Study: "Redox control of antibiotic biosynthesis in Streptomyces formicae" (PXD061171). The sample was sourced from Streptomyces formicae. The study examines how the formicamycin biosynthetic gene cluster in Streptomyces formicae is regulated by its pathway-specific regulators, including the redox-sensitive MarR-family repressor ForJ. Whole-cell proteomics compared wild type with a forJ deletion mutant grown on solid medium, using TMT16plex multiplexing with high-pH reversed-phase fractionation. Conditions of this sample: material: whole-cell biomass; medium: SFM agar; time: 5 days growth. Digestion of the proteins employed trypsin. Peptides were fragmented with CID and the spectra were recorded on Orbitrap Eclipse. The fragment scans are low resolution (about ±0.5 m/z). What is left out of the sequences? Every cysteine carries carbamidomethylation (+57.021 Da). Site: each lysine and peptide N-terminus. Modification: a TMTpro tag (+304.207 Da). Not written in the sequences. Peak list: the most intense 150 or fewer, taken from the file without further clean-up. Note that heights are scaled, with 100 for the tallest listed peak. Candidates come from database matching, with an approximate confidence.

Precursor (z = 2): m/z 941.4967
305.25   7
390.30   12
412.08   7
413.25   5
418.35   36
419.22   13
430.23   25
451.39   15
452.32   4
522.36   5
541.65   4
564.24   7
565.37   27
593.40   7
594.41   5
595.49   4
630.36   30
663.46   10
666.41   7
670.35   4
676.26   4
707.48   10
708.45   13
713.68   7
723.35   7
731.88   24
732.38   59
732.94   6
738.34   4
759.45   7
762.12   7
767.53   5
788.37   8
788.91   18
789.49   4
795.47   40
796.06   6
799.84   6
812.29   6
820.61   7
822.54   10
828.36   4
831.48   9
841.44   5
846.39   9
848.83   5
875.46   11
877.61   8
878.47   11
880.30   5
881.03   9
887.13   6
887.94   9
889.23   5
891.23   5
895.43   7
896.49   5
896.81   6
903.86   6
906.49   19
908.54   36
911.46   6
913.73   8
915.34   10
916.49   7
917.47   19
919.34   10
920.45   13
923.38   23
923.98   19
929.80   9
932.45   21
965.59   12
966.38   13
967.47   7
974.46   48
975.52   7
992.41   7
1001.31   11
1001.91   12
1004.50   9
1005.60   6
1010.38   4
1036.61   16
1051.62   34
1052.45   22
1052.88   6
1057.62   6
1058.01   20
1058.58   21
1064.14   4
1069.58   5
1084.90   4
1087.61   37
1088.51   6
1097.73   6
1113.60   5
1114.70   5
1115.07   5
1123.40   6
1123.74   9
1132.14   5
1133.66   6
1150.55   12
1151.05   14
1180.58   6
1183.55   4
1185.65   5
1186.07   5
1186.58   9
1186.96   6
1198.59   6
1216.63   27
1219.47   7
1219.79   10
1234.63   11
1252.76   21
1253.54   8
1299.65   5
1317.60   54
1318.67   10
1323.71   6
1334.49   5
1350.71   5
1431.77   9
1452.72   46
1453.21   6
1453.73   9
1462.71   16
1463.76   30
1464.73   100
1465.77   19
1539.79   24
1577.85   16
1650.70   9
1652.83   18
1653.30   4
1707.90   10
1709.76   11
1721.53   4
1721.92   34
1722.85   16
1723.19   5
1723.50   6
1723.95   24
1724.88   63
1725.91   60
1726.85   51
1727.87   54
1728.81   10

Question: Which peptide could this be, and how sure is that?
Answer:
- LFTELGASEAESPAR | 99%

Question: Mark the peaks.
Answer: y4 = 430.23; y6 = 630.36; y7 = 759.45; y8 = 846.39; y9 = 917.47; y10 = 974.46; y11 = 1087.61; y12 = 1216.63; y13 = 1317.60; y14 = 1464.73; b1 = 418.35; b2 = 565.37; b3 = 666.41; b4 = 795.47; b5 = 908.54; b6 = 965.59; b7 = 1036.61; b8 = 1123.74; b9 = 1252.76; b10 = 1323.71; b11 = 1452.72; b12 = 1539.79; b14 = 1707.90; y8-H2O = 828.36; y11-H2O = 1069.58; y12-H2O = 1198.59; y13-H2O = 1299.65; b9-H2O = 1234.63; a1 = 390.30; a4 = 767.53; parent-H2O++ = 932.45; b1 iso1 = 419.22; y10 iso1 = 975.52; y11 iso1 = 1088.51; y13 iso1 = 1318.67; y14 iso1 = 1465.77